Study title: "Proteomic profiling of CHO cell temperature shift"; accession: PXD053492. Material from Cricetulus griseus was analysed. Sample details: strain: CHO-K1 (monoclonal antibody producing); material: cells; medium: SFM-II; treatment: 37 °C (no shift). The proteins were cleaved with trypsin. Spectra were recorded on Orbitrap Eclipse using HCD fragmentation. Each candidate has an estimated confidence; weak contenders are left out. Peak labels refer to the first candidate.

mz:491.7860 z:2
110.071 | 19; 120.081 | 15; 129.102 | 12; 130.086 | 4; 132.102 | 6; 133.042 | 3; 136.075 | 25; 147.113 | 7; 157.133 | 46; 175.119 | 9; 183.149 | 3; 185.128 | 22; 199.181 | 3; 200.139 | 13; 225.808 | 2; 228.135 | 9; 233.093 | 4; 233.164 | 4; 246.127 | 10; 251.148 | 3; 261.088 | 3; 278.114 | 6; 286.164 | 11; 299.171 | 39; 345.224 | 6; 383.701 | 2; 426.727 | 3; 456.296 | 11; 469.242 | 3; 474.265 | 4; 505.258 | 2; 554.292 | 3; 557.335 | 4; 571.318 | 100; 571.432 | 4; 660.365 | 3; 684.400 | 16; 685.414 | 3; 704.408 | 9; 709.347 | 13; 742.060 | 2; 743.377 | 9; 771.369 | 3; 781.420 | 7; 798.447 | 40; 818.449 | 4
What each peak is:
175.119: y1
345.224: y3
474.265: y4
571.318: y5
286.164: y5(2+)
684.400: y6
798.447: y7
185.128: b2
299.171: b3
554.292: y5-17
781.420: y7-17
157.133: a2
200.139: int LN-28
228.135: int LN
Peptide candidates:
1. ALNLPEVAR 99%
PTMs: none; Calculated monoisotopic mass: 981.5607 Da; Error: -3.3 ppm; Cleavages seen: 6 of 8; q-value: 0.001; Protein: UDP-glucose 6-dehydrogenase (LOC100770435, A0A8C2MC28); Protein positions: 290-298; Neutral mass: 981.557 Da; Specificity: one end was not made by the enzyme; Residues the ladder does not order: A1-L2, V7-A8